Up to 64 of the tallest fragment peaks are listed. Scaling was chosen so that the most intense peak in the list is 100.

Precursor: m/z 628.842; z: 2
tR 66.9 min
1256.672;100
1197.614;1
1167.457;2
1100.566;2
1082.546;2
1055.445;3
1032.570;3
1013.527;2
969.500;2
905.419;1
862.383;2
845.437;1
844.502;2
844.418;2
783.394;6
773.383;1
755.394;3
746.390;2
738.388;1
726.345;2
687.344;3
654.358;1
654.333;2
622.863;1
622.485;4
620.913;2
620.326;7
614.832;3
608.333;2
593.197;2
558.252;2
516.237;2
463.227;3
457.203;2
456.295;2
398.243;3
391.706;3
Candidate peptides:
1. RSPAIEEWLR (good)
Mods: none; Monoisotopic mass: 1255.6673 Da; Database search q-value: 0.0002; Protein match: Glutaredoxin 2 (grxB, P0AC61); Position in protein: 82-91; Measured neutral mass: 1255.669 Da; Order not fixed by the main ion series: P3-A4, I5-E6, W8-L9
Interpreted peaks:
845.437: y6
1013.527: y8
1100.566: y9
654.358: b6
783.394: b7
1082.546: b9
755.394: a7
620.326: prec-NH3++

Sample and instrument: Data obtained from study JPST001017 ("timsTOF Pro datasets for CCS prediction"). The sample originates from Escherichia coli. Experimental condition: run type: fraction series; extract: tryptic digest, SCX StageTip fractionation; fraction: SCX fraction 2. The digest was prepared with trypsin. The peptides were measured on timsTOF Pro.